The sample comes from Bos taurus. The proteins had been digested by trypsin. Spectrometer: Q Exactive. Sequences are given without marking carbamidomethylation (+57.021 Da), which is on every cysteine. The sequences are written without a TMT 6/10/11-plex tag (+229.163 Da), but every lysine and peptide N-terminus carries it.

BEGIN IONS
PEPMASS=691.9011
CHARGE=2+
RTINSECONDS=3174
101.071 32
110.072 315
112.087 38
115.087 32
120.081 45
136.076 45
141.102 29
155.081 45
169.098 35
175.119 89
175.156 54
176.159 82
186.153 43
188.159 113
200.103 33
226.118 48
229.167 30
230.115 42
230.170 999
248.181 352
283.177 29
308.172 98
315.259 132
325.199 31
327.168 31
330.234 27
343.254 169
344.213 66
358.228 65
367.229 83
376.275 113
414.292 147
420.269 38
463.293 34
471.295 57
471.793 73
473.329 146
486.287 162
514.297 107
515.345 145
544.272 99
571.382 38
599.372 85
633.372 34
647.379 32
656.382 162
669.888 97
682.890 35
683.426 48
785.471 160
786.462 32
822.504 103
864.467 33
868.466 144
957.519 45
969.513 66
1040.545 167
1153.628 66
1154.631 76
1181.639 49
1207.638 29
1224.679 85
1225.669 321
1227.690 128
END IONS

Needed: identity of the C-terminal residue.
Alanine, written A.

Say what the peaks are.
- 230.170: intact tag
- 343.254: b1
- 1040.545: y11
- 414.292: b2
- 515.345: b3
- 868.466: y9
- 315.259: a1
- 822.504: b6-NH3
- 544.272: y6
- 969.513: y10
- 226.118: int. PGA
- 683.426: b5
- 230.115: int. GAT
- 112.087: R-NH3 immonium
- 420.269: b6++
- 682.890: p-H2O++
- 200.103: y2-H2O
- 101.071: Q immonium
- 647.379: b11++
- 327.168: int. PGAT
- 325.199: int. PAR

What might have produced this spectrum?
LATPARPGATQA
Chance of being right: 0.99

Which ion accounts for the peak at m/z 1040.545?
The peak at m/z 1040.545 is the ion y11, which here means the last 11 residues (ATPARPGATQA), charge 1+.